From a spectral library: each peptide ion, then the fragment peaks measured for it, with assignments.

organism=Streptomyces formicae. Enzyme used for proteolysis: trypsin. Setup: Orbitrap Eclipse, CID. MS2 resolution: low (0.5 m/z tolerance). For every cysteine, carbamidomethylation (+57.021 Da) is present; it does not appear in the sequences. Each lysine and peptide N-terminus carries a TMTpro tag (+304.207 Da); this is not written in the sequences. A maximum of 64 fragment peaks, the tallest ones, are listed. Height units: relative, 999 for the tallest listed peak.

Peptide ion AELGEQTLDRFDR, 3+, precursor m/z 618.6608
175.1,23 y1
288.7,10
297.1,215 y4++
297.7,25
376.2,21 b1
411.3,11
419.2,14
437.2,22 y3
451.3,22
505.3,103 b2
508.3,22 b7-H2O++
516.7,30
517.2,56
517.8,15
525.8,94 y8++
526.3,36
575.1,16
576.3,14
588.2,14
590.6,17
592.7,999
593.4,74 y4
594.3,11 y4 M+1
598.1,12
603.9,11
604.5,19
604.9,12
607.4,19
612.7,41 p-H2O+++
675.5,161 b4 or y11++
676.5,13
691.3,38 y5-NH3
693.4,11
709.3,14
740.3,16
775.3,11
776.5,11
783.5,14
804.5,144 b5
805.4,32 b5 M+1
838.4,39
838.9,49
839.5,27
840.4,446 b12++
840.8,318
841.3,61
842.0,26
846.9,73
847.4,318
847.9,324
848.4,98
848.9,165
849.4,138
849.9,126
850.4,100
850.8,61
861.9,32
862.4,39
905.4,27 y7-NH3
932.6,11 b6
1033.5,15
1261.6,128 b9
1262.6,44 b9 M+1
1519.7,20
P(correct): 99%

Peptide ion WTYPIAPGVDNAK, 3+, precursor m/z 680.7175
369.1,26
426.7,48
450.3,27
451.3,718 y1
452.2,90 y1 M+1
483.3,94 b5++
483.8,28
485.8,27
493.7,77
494.2,145
494.7,73
502.8,999 y7++
503.4,784
518.8,145 b6++
519.3,137
522.3,56 y2
523.3,43
529.8,38
532.8,31
538.3,142 y8++
538.8,117
539.3,40
539.8,27
554.2,28
573.8,26
607.8,50
608.1,30
610.3,27
620.4,40
631.8,28
636.3,64
637.4,103
643.8,36
645.3,130 b9++
645.9,149
646.4,91
653.4,35
654.8,68
658.9,42
660.1,34
663.3,106
664.4,39
669.1,36
671.8,61
672.3,33
751.2,43
751.6,61
752.4,37
755.4,114 b3
756.4,45 b3 M+1
760.5,29
795.3,150
795.9,389 b12++
796.4,126
862.2,25
862.7,27
965.5,84 b5
966.5,89
987.5,36
1004.6,121 y7
1005.5,107
1036.6,481 b6
1037.5,590
1038.5,120
P(correct): 99%

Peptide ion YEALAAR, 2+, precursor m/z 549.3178
175.1,142 y1
229.1,67 y2-NH3
230.2,77
300.2,94 y3-NH3
322.3,105
323.2,83
391.2,160
404.7,77
426.7,132
450.1,67
451.3,183
468.3,151 b1
471.9,110
482.8,90
485.8,86
489.7,102
490.2,119
492.6,91
496.7,124
497.3,74
501.3,530 y5
513.2,138
514.4,719
518.4,174
522.8,269
523.1,150
523.4,183
528.6,248
531.1,297
531.7,533
532.3,114
532.8,121
533.4,334
534.7,130
537.6,361
538.0,196
540.3,926 p-H2O++
540.8,634
564.2,264
597.4,514 b2
630.4,155 y6
663.4,72
668.4,251 b3
679.4,69
744.4,81
744.9,87
745.3,90
745.7,102
781.4,382 b4
821.4,102
852.5,413 b5
868.5,203
923.6,530 b6
936.5,292
937.5,816
938.5,254
939.5,431
940.5,887
941.5,760
942.5,999
943.5,548
952.5,71
966.5,73
970.5,62
P(correct): 95%

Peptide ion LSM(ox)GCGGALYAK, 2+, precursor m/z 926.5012
390.2,14 a1
418.3,48 b1
451.3,48 y1
522.3,48 y2
533.3,27
648.3,250
648.8,17
685.4,31 y3
798.5,36 y4
869.3,12
876.8,17
885.4,14
894.5,999
895.1,214
896.0,15
897.0,12
908.4,26 b6-H2O
983.5,31
990.5,11
1054.4,27 b8
1103.5,21
1167.5,35 b9
1200.6,20 y9
1266.5,11
1330.6,43
1370.7,24
1401.6,60 b11
1434.7,47 y11
1622.8,10
1627.8,15
1628.3,12
1630.9,14
1632.7,16
1633.9,22
1691.8,45
1692.4,11
1692.8,12
1693.7,15
1694.8,51
1695.8,19
1696.9,31
1697.8,36
P(correct): 99%